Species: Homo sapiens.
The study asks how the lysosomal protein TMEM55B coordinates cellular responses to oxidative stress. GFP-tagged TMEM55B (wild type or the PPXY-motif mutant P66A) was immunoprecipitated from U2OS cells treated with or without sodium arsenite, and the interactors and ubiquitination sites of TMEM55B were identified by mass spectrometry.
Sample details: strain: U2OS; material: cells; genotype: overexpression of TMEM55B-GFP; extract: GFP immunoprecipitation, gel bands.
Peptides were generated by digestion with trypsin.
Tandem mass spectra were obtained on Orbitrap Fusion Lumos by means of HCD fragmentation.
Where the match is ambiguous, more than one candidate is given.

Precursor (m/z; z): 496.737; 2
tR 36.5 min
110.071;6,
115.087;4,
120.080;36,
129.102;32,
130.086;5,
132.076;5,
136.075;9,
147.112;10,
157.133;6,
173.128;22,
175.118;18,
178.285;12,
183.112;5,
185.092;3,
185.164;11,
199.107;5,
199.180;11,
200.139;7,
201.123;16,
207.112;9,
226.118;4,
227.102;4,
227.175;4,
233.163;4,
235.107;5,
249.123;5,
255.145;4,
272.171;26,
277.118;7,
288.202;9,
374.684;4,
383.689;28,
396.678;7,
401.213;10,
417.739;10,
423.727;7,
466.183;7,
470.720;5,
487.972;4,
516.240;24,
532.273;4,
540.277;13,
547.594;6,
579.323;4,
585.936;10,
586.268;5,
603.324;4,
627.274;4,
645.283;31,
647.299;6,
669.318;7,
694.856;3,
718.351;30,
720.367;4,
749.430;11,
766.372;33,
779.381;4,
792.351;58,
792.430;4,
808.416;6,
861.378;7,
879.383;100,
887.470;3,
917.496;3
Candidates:
1. ISFEDEPR (confidence 99%)
Mods: none
Theoretical neutral mass: 991.4611 Da
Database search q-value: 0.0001
Source protein: Sodium bicarbonate cotransporter 3 (SLC4A7, Q9Y6M7)
Position in protein: 1197-1204
Species: Homo sapiens
Residues whose order the peaks leave open: none
Marked peaks: immonium F = 120.080, a2 = 173.128, y1 = 175.118, b2-H2O = 183.112, int(EP-CO) = 199.107, b2 = 201.123, int(SF-CO) = 207.112, int(EP) = 227.102, int(SF) = 235.107, int(FE-CO) = 249.123, y2-NH3 = 255.145, y2 = 272.171, int(FE) = 277.118, y6(2+) = 396.678, y3 = 401.213, y4 = 516.240, y5-H2O = 627.274, y5 = 645.283, y6 = 792.351, y7-H2O = 861.378, y7 = 879.383